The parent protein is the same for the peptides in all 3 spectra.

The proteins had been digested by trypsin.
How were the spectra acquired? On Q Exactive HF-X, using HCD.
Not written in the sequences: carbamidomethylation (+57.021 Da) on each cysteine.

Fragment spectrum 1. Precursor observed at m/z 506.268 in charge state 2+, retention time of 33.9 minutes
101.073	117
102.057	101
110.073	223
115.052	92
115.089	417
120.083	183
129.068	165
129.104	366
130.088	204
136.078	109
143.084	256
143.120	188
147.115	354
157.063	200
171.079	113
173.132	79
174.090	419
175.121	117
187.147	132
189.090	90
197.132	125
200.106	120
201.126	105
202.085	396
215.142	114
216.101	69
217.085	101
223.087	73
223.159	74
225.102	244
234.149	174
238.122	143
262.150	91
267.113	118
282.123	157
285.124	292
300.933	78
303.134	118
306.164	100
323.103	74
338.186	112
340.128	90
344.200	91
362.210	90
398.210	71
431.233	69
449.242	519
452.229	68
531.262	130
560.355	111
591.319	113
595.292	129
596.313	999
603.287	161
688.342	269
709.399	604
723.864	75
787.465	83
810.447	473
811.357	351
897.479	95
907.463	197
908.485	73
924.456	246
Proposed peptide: NSTLFSQSK
P(correct): 99%
Not ruled out: -
Fragment ions: imm(Q) (101.073); imm(F) (120.083); y1-H2O (129.104); y1-NH3 (130.088); y1 (147.115); internal ST-H2O (171.079); a2 (174.090); internal TL-CO (187.147); internal ST (189.090); internal TL-H2O (197.132); b2 (202.085); internal TL (215.142); internal SQ (216.101); y2 (234.149); b3-H2O (285.124); b3 (303.134); y3-H2O (344.200); y3 (362.210); b4-H2O (398.210); y4-H2O (431.233); y4 (449.242); y5 (596.313); y6 (709.399); y7 (810.447); y8 (897.479)

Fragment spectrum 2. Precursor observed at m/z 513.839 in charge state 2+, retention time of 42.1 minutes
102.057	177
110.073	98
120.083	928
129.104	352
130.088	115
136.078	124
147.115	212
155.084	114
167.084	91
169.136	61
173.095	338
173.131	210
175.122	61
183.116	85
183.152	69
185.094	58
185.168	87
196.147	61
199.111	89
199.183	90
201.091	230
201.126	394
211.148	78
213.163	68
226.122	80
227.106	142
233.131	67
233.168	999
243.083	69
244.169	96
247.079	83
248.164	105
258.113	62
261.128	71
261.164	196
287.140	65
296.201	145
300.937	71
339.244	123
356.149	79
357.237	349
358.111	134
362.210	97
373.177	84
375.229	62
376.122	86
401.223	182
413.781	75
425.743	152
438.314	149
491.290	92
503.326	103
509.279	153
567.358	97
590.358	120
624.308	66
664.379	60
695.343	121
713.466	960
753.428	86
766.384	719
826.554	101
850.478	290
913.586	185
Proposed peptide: ISIPIKVEK
P(correct): 99%
Not ruled out: -
Fragment ions: imm(E) (102.057); y1-H2O (129.104); y1-NH3 (130.088); y1 (147.115); a2 (173.131); b2-H2O (183.116); b2 (201.126); b3-H2O (296.201); internal PIK (339.244); y6^2 (357.237); y3 (375.229); y7^2 (413.781); internal PIKV (438.314); y4 (503.326); internal PIKVE (567.358); y6 (713.466); y7 (826.554); y8 (913.586)
Likely co-fragmented peptide: FIAADFNTK (2+, m/z 513.77): y2 (248.164); b2 (261.164); y3 (362.210); y4 (509.279); y5 (624.308); y6 (695.343); y7 (766.384)

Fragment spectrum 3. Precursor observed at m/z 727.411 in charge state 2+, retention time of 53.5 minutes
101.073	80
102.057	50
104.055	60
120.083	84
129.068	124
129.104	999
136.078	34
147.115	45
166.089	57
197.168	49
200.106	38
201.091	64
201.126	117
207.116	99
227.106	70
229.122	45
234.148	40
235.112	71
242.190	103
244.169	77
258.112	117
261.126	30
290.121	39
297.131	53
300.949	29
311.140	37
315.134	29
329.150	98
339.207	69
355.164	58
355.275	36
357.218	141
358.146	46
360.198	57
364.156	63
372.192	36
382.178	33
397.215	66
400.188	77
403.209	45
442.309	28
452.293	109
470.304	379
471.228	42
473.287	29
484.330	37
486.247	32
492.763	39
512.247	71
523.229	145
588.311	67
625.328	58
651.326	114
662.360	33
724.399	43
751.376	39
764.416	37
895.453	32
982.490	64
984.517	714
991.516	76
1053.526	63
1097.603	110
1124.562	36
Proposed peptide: DLKIPYVIDYSK
P(correct): 99%
Not ruled out: -
Fragment ions: y1-H2O (129.104); imm(Y) (136.078); y1 (147.115); a2 (201.126); b2 (229.122); y2 (234.148); b3-H2O (339.207); internal LKI (355.275); b3 (357.218); internal PYV (360.198); y3 (397.215); a4 (442.309); b4-H2O (452.293); b4 (470.304); y8^2 (492.763); y4 (512.247); internal PYVID (588.311); y5 (625.328); y6 (724.399); internal PYVIDY (751.376); y8 (984.517); y9 (1097.603)

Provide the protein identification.
Glycosyl transferase family 1 domain-containing protein (CNY62_04685, A0A1D2LXV5, Brochothrix thermosphacta).

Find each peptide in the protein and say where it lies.
ISIPIKVEK (64-72), NSTLFSQSK (194-202), DLKIPYVIDYSK (450-461).

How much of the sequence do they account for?
30 of 891 residues (3%).